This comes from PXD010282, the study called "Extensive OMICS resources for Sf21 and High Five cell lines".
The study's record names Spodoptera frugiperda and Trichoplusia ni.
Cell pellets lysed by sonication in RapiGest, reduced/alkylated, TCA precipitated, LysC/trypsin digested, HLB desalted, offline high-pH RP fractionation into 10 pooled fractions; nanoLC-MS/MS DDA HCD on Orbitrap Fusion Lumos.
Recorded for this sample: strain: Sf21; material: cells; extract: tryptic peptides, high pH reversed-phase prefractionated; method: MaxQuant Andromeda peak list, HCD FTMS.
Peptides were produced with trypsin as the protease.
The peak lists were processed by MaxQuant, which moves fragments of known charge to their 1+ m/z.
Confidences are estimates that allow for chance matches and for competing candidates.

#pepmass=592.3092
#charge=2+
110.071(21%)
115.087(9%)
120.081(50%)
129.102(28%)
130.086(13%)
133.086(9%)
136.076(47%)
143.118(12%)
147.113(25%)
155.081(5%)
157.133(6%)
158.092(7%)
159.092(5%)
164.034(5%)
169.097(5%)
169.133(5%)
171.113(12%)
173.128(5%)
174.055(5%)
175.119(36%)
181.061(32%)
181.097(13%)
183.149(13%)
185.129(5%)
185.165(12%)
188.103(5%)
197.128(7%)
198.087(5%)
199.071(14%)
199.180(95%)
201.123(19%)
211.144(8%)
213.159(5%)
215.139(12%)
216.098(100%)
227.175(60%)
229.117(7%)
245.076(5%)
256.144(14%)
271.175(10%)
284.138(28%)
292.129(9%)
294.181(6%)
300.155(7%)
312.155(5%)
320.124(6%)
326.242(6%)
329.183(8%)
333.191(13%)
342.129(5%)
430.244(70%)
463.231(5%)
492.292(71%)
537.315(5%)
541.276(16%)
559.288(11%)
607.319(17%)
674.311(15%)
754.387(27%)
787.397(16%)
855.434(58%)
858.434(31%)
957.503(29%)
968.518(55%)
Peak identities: 120.081: Imm-F | 158.092: y1-17 | 175.119: y1 | 188.103: a2 | 198.087: b2-18 | 199.071: b2-17 | 216.098: b2 | 271.175: y2-17 | 312.155: b3-17 | 320.124: internal FDG | 329.183: b3 | 492.292: y4 | 559.288: b5-18 | 607.319: y5 | 674.311: b6-18 | 754.387: y6 | 855.434: y7 | 968.518: y8
ID: SQLTFDGFLR 99%
PTMs: none; Precursor error: +0.4 ppm; Backbone bonds with an ion: 6 of 9; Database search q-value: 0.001